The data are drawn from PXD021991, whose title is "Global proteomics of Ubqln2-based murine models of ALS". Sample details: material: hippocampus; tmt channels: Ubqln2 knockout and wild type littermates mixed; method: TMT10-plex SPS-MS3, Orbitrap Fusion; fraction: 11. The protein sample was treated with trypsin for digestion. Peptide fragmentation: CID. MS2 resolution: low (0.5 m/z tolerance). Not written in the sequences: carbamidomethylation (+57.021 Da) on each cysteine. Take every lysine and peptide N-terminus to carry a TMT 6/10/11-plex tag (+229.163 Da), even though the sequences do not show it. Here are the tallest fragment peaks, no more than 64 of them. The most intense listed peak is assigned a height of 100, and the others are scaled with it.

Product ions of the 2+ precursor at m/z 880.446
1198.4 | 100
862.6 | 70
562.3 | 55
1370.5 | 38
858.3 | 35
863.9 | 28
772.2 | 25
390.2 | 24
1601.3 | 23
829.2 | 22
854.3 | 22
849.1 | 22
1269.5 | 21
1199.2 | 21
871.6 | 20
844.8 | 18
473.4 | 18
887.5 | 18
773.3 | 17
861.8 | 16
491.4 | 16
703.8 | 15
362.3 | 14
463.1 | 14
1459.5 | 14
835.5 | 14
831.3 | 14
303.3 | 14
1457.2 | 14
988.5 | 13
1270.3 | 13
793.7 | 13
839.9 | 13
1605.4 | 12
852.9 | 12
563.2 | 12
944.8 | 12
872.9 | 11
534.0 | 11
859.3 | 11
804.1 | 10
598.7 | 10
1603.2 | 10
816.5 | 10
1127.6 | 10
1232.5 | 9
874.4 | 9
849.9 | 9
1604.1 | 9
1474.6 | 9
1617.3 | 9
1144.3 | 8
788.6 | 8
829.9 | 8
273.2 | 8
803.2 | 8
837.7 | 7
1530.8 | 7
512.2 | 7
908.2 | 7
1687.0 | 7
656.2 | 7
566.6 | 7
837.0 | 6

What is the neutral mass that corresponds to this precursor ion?
1758.877 Da; that is (m/z − 1.00728) times 2.

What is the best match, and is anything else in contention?
CTAPLTPSSSPEQR [99%]

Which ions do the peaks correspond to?
mz,ion
303.3,y2
362.3,a1
390.2,b1
463.1,a2
491.4,b2
512.2,y4-NH3
562.3,b3
563.2,b3 isotope
772.2,b5 or y7-H2O
871.6,p-H2O++
887.5,y8
988.5,y9
1198.4,y11
1199.2,y11 isotope
1269.5,y12
1370.5,y13

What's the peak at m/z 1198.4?
m/z 1198.4, ion y11, the last 11 residues (PLTPSSSPEQR), charge 1+.

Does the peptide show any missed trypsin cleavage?
No, none.

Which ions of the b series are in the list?
b1, b2 and b3.

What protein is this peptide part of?
Serine/threonine-protein phosphatase 6 regulatory subunit 3 (Ppp6r3, Q922D4, Mus musculus), residues 815 to 828.